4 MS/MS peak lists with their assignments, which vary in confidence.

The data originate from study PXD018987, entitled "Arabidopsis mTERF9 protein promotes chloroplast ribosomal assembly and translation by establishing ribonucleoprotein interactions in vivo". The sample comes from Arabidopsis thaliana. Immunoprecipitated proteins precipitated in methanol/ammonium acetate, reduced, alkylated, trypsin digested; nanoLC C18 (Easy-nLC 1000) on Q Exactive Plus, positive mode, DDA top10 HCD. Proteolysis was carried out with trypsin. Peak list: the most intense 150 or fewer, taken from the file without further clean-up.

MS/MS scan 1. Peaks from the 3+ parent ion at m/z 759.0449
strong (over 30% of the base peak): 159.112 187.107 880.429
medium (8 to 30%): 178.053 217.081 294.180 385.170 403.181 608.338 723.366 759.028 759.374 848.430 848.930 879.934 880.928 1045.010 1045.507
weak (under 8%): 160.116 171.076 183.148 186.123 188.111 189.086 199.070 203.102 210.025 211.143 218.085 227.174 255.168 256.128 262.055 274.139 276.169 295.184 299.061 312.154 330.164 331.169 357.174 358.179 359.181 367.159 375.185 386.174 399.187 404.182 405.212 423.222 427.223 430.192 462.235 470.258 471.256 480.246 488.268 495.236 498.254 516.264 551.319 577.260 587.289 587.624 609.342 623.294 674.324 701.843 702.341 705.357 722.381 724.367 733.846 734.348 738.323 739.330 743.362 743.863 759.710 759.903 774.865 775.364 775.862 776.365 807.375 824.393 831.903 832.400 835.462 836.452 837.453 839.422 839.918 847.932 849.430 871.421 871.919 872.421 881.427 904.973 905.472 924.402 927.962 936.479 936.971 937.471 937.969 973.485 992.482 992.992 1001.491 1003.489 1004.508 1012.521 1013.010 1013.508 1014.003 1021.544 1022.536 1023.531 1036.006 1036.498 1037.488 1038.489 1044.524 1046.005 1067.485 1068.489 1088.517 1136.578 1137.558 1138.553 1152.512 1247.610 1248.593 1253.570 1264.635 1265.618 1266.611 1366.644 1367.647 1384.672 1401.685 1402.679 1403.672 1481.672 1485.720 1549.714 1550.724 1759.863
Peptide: unassigned

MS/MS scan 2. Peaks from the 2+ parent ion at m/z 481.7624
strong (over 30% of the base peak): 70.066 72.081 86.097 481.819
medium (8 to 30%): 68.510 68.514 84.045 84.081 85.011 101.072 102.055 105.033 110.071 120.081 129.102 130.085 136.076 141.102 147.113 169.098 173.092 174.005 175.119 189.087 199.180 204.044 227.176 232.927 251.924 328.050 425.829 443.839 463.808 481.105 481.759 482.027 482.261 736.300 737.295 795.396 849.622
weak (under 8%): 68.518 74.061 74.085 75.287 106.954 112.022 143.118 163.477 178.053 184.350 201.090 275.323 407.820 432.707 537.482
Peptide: no peptide assigned

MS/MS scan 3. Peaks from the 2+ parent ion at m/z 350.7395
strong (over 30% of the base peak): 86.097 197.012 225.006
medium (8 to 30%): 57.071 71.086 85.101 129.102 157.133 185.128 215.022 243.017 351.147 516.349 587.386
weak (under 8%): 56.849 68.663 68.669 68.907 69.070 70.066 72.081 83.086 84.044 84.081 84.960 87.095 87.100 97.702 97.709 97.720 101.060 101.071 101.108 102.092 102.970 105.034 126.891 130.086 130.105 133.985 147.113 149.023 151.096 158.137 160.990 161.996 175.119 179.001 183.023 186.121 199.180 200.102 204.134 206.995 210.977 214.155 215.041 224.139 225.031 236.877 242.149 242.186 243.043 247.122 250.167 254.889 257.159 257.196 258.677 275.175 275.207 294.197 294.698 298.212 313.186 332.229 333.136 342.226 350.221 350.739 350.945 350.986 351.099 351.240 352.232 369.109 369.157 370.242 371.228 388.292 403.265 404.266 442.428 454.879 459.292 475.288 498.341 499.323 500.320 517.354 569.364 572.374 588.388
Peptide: IAIAGKK, high, 95%
Modifications: none | Elemental formula: C32H61N9O8 | Theoretical neutral mass: 699.4643 Da | Share of listed intensity explained: 52% | Bonds covered: 6 of 6
Peak annotations: 84.081 (Imm-K-NH3) | 86.097 (Imm-L/I) | 87.100 (Imm-L/I isotope) | 101.108 (Imm-K) | 129.102 (y1-H2O) | 130.086 (y1-NH3) | 130.105 (y1-H2O isotope) | 147.113 (y1) | 157.133 (a2) | 158.137 (a2 isotope) | 185.128 (b2) | 242.149 (internal IAG) | 250.167 (y5-NH3++) | 257.159 (internal AGK) | 257.196 (y2-H2O) | 258.677 (y5++) | 275.207 (y2) | 294.197 (y6++) | 294.698 (y6++ isotope) | 298.212 (b3) | 313.186 (internal AIAG) | 332.229 (y3) | 342.226 (parent-NH3++) | 350.739 (parent++) | 370.242 (internal IAGK) | 403.265 (y4) | 404.266 (y4 isotope) | 499.323 (y5-NH3) | 516.349 (y5) | 517.354 (y5 isotope) | 587.386 (y6) | 588.388 (y6 isotope)

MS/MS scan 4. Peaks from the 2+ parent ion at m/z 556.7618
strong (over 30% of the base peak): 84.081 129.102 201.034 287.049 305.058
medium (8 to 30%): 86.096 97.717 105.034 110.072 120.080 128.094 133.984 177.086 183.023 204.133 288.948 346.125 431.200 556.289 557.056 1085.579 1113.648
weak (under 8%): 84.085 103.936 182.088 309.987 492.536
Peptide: no reliable match